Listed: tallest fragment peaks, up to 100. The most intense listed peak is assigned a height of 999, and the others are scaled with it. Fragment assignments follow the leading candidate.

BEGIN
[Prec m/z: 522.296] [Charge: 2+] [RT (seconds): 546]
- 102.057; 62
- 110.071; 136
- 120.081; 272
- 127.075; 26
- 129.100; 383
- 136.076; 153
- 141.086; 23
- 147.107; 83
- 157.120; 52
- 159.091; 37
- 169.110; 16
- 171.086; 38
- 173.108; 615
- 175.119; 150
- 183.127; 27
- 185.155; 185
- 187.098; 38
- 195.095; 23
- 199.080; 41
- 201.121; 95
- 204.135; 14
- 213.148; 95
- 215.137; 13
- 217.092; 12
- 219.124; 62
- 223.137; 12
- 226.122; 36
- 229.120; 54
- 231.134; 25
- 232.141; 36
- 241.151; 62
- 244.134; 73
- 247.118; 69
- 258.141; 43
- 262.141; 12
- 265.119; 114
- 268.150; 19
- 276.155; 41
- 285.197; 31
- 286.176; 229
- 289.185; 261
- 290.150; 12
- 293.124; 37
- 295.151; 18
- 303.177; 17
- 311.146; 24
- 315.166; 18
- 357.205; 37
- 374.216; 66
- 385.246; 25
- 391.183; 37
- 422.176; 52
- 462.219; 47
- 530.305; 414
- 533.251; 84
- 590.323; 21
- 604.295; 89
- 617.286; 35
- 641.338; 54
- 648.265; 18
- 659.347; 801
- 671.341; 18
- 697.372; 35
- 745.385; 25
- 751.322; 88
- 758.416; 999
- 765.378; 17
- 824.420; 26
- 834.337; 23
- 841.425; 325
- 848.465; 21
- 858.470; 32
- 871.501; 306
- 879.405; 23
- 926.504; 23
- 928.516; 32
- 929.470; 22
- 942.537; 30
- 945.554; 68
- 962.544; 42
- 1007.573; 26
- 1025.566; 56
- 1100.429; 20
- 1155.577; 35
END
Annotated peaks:
y7: 758.416
y6: 659.347
y5: 530.305
y8: 871.501
b3: 286.176
y1: 175.119
y3: 374.216
y6-H2O: 641.338
y9: 942.537
b4: 385.246
y2: 303.177
Call: TAIVEGVAQR (99%)
PTMs: none; Explained intensity: 39%; Order taken from the database: G6-V7

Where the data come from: The protein sample was treated with trypsin for digestion.